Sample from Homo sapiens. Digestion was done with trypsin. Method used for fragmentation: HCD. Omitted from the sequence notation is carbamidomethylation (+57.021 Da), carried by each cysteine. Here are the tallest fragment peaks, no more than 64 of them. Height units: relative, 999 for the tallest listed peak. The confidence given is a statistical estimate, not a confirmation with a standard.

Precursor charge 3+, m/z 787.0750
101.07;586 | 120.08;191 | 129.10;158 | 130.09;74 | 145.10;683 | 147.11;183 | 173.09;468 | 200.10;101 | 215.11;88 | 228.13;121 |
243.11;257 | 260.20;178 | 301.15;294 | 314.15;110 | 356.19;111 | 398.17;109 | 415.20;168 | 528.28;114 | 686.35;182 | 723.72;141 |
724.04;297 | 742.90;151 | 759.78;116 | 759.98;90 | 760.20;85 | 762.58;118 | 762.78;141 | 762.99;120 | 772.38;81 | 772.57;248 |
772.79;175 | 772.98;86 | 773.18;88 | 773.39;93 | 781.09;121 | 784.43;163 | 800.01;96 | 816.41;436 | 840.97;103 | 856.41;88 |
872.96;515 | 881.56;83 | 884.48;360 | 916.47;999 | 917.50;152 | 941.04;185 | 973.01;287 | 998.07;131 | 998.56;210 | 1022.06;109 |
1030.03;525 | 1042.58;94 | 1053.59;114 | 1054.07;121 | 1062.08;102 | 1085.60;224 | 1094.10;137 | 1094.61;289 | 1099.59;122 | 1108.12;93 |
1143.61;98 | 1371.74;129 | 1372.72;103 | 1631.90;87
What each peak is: y_1 +K = 147.11, y_2 +I = 260.20, y_11++ = 686.35, y_13++ +FL = 816.41, y_14++ +I = 872.96, y_15++ +S = 916.47, y_16++ +L = 973.01, y_17++ +N = 1030.03, b_2 +TA = 173.09, b_3 +Q = 301.15, b_4 +N = 415.20, b_5 +L = 528.28, y_1-H2O = 129.10, y_1-NH3 = 130.09, y_15-CH4SO++ = 884.48, b_4-NH3 = 398.17, a_2 = 145.10, int. AQ = 200.10, int. QN-CO = 215.11, int. NL = 228.13, int. QN = 243.11, int. AQN = 314.15, int. QNL = 356.19, imm. Q = 101.07, imm. F = 120.08
Rank 1: TAQNLSIFLGSFRM[Oxidation]PYQEIK (90%)
Calculated monoisotopic mass: 2358.2042 Da
Mass error: -0.4 ppm
Matched intensity: 58%
Protein: Protein diaphanous homolog 1 (DIAPH1, O60610)
Protein positions: 856-875
Organism: Homo sapiens
Order not shown by the fragments: T1-A2, F8-L9, G10-E18